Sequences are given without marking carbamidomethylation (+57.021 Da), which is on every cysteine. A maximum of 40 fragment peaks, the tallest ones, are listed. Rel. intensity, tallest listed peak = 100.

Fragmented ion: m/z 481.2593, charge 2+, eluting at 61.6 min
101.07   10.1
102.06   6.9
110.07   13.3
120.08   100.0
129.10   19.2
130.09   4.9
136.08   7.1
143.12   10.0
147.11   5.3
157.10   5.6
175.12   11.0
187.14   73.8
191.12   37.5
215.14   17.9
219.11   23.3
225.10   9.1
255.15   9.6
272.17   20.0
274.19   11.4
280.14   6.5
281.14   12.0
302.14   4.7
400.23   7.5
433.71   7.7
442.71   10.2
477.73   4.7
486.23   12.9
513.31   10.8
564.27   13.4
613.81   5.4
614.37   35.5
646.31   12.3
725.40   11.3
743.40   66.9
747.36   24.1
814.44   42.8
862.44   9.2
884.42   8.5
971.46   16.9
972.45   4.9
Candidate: FAETLQPR
Certainty: confident, 99%
Formula: C43H68N12O13; Monoisotopic mass: 960.5029 Da; Error: +1.2 ppm; Protein match: Peroxisomal membrane protein PEX30 (PEX30, Q06169); Organism: Saccharomyces cerevisiae; Stretches of unproven order: none
What each peak is:
101.07	immonium Q
102.06	immonium E
120.08	immonium F
175.12	y1
187.14	int. TL-CO
191.12	a2
215.14	int. TL
219.11	b2
255.15	y2-NH3
272.17	y2
302.14	int. AET
400.23	y3
513.31	y4
614.37	y5
725.40	y6-H2O
743.40	y6
814.44	y7

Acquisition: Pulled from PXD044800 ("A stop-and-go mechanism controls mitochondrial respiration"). Species sampled: Saccharomyces cerevisiae. Sample details: material: mitochondria. Digestion of the proteins employed trypsin. The measurements were made on Orbitrap Exploris 480.